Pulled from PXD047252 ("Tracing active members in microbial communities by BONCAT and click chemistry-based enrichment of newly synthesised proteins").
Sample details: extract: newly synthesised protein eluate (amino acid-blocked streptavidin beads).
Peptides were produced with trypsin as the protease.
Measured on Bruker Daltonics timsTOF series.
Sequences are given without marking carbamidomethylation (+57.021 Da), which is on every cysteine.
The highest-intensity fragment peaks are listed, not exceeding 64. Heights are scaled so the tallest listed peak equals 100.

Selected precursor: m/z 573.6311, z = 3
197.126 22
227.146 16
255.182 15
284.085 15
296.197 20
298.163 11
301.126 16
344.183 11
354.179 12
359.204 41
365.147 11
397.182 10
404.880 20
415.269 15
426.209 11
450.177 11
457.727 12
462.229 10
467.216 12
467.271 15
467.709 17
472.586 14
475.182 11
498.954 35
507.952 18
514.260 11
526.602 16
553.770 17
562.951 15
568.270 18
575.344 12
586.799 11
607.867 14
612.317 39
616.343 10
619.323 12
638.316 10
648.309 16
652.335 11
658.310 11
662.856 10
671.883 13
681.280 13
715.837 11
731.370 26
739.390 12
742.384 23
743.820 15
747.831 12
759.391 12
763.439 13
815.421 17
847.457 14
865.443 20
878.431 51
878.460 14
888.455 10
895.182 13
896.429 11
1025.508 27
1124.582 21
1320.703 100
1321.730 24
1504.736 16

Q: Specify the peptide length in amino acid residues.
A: The peptide has 15 residues.

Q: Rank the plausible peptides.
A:
* GQNVPVVFFN(+0.98)KEPSR | 99%

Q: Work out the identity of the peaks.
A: VPV internal 296.197; y3+ 359.204; y10++ 612.317; y5+ 616.343; y11-NH3++ 652.335; y6+ 731.370; y7+ 878.431; y8+ 1025.508; y9+ 1124.582; y11+ 1320.703

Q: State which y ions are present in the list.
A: y3, y5, y6, y7, y8, y9, y10 and y11.